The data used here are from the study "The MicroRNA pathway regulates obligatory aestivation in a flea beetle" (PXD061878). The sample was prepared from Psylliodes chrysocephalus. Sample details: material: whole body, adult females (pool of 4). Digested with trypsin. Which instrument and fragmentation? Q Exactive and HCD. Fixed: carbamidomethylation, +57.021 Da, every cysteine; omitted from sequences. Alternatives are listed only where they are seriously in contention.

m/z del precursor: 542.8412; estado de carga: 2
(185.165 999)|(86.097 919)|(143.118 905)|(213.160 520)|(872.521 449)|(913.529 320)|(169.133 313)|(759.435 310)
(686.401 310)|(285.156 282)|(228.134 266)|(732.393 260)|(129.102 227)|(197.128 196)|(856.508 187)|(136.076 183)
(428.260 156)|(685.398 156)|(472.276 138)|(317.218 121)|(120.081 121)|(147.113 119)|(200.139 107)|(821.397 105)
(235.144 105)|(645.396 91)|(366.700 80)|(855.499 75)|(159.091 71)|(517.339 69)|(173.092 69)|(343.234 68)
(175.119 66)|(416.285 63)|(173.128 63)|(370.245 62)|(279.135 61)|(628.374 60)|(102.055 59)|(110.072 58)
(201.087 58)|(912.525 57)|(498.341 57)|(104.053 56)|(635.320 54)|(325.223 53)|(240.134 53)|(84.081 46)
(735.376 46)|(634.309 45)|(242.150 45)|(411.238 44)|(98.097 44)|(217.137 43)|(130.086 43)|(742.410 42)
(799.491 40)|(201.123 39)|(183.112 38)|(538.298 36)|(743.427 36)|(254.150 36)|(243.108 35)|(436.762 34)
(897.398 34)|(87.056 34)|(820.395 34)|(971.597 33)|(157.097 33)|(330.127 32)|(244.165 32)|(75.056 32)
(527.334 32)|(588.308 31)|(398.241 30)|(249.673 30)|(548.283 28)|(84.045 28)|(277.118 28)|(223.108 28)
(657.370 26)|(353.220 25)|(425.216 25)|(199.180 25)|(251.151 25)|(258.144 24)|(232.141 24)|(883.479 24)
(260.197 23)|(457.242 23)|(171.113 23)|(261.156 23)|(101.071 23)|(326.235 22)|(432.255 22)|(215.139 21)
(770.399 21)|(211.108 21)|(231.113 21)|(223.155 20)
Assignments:
y1 +K	147.11
y2 +L	260.20
y3 +G	317.22
y4 +V	416.29
y5 +T	517.34
y6 +Q	645.40
y7 +N	759.44
y8 +I	872.52
y8++	436.76
y9 +V	971.60
b2 +LV	213.16
y1-H2O	129.10
y1-NH3	130.09
y6-NH3	628.37
y7-NH3	742.41
y8-NH3	855.50
a2	185.17
int(TVG-H2O)	240.13
int(TVG)	258.14
int(INQT)	457.24
immonium Q-NH3	84.05
immonium K-NH3	84.08
immonium L/I	86.10
immonium N	87.06
immonium Q	101.07
Peptide matches:
1. LVINQTVGLK (0.99)
Modifications: none; Formula: C49H89N13O14; Backbone bonds with an ion: 9 of 9; From protein: glutamine--tRNA ligase (PSYICH_LOCUS13446, A0A9P0D3Q3)
Looks chimeric with: GVPVPYPVEK, 2+, precursor 542.81. Ions: b2 157.10, b3 254.15, b4 353.22, y4 472.28, y6 732.39